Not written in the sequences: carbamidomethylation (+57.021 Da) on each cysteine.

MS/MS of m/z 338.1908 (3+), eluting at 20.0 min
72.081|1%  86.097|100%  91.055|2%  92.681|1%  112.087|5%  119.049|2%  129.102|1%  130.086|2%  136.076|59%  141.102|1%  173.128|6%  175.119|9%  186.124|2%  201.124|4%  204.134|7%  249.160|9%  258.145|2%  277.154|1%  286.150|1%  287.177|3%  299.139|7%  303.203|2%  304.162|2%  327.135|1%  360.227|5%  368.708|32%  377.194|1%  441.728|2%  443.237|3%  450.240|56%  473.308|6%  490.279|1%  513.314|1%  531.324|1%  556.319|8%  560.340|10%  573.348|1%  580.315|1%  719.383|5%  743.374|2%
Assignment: LYYLRER - 99%
Chemical formula: C47H73N13O12
Monoisotopic mass: 1011.5502 Da
Precursor error: +0.4 ppm
Order not fixed by the main ion series: L4-R5
Peaks accounted for:
* 86.097 = immonium L/I
* 112.087 = immonium R-NH3
* 136.076 = immonium Y
* 175.119 = y1
* 249.160 = a2
* 277.154 = b2
* 286.150 = y2-H2O
* 287.177 = y4 2+
* 299.139 = YY-CO internal
* 304.162 = y2
* 327.135 = YY internal
* 368.708 = y5 2+
* 441.728 = y6-NH3 2+
* 443.237 = y3-NH3
* 450.240 = y6 2+
* 556.319 = y4-NH3
* 573.348 = y4
* 719.383 = y5-NH3

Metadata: Protein cleavage by trypsin. Fragmentation by HCD.